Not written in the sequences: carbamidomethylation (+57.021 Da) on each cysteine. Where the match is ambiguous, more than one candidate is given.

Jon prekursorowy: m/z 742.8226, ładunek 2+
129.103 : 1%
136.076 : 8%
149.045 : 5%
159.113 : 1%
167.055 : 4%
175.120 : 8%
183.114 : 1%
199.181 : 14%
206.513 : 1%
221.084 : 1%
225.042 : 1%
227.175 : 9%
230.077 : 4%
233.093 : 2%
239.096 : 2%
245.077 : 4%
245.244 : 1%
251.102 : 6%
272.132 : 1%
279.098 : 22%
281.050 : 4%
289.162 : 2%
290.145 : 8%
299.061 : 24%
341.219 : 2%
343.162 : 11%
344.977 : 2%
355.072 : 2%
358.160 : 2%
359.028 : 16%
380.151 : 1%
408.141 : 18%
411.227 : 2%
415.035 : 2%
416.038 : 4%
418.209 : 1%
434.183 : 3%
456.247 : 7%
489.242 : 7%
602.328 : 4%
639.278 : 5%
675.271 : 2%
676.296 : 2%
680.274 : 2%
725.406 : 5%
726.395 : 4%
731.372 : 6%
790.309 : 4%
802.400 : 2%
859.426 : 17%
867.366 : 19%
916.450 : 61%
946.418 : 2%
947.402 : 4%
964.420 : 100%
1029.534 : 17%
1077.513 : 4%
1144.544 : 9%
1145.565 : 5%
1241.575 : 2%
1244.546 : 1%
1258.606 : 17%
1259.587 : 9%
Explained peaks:
| m/z | ion |
|---|---|
| 136.076 | imm. Y |
| 175.120 | y1 |
| 245.077 | DE internal |
| 251.102 | a2 |
| 272.132 | y2-H2O |
| 279.098 | b2 |
| 290.145 | y2 |
| 358.160 | DEL internal |
| 380.151 | a3 |
| 408.141 | b3 |
| 434.183 | y7++ |
| 639.278 | y5 |
| 867.366 | y7 |
| 946.418 | y8-H2O |
| 947.402 | y8-NH3 |
| 964.420 | y8 |
| 1077.513 | y9 |
Rank 1: YDELPPMYADDR
Conf.: 99%
Close rivals: none
Precursor error: +1.1 ppm
Share of listed intensity explained: 42%
Cleavages seen: 7 of 11
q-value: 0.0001
Neutral mass: 1483.631 Da

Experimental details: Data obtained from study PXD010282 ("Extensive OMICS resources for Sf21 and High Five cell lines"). Species listed for the study: Spodoptera frugiperda and Trichoplusia ni. Sample conditions: strain: High Five; material: cells; extract: tryptic peptides, high pH reversed-phase prefractionated; method: MaxQuant Andromeda peak list, HCD FTMS. Protease: trypsin. The software merged each recognised isotope cluster into one peak at charge 1.